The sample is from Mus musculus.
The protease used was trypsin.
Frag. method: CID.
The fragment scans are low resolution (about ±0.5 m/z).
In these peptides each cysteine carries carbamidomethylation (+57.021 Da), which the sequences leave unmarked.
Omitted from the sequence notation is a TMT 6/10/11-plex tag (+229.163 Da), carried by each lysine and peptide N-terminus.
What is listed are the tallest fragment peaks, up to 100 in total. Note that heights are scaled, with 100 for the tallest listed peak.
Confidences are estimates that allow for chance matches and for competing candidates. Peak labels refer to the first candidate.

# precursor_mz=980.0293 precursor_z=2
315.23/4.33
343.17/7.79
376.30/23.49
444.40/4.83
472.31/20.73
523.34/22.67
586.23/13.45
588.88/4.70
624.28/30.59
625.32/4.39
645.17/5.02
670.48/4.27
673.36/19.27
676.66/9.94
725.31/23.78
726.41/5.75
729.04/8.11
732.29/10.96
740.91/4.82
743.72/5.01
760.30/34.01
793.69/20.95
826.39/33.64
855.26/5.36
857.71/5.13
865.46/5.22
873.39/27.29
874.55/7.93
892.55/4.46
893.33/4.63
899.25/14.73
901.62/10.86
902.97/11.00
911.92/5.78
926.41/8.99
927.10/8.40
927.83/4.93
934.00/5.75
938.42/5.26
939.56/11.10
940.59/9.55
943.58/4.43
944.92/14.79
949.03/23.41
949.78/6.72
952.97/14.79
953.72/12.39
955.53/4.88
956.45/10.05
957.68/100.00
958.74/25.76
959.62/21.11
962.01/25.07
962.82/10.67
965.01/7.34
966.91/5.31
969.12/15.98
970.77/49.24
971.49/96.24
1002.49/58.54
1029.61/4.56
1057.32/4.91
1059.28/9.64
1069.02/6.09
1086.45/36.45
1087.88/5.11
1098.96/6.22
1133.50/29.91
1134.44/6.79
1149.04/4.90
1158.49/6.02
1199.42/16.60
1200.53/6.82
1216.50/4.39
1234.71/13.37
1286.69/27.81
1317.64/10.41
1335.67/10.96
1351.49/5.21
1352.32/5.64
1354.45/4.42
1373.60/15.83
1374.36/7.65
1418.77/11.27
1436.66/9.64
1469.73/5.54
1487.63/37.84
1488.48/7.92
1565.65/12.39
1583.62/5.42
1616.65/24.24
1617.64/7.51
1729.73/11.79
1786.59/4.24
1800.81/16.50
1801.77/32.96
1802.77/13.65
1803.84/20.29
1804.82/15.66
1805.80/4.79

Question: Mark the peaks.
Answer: y(6) (957.68); b(7) (1002.49); p-H2O^2 (970.77); y(11) (1487.63); y(7) (1086.45); b(5) (760.30); y(5) (826.39); y(3) (624.28); b(8) (1133.50); y(9) (1286.69); b(6) (873.39); y(6) 13C (958.74); y(12) (1616.65); y(4) (725.31); y(1) (376.30); y(2) (523.34); b(2) (472.31); b(4) (673.36); y(8) (1199.42); y(10) (1373.60); b(3) (586.23); b(9) (1234.71); b(12)-H2O (1565.65); b(11)-H2O (1418.77); a(5) (732.29); b(10) (1335.67); b(10)-H2O (1317.64); b(11) (1436.66); b(6) 13C (874.55); y(11) 13C (1488.48); b(1) (343.17); y(12) 13C (1617.64); y(8) 13C (1200.53); b(8) 13C (1134.44); y(4) 13C (726.41); y(11)-H2O (1469.73); b(12) (1583.62); b(6)-H2O (855.26); a(4) (645.17); a(2) (444.40); y(3) 13C (625.32); b(9)-H2O (1216.50); a(1) (315.23)

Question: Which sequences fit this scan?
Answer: LENSSLEMTTTFK
Est. probability: 0.99

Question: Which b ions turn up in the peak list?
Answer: b1, b2, b3, b4, b5, b6, b7, b8, b9, b10, b11 and b12.

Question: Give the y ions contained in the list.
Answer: y1, y2, y3, y4, y5, y6, y7, y8, y9, y10, y11 and y12.

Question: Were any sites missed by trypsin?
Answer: Zero.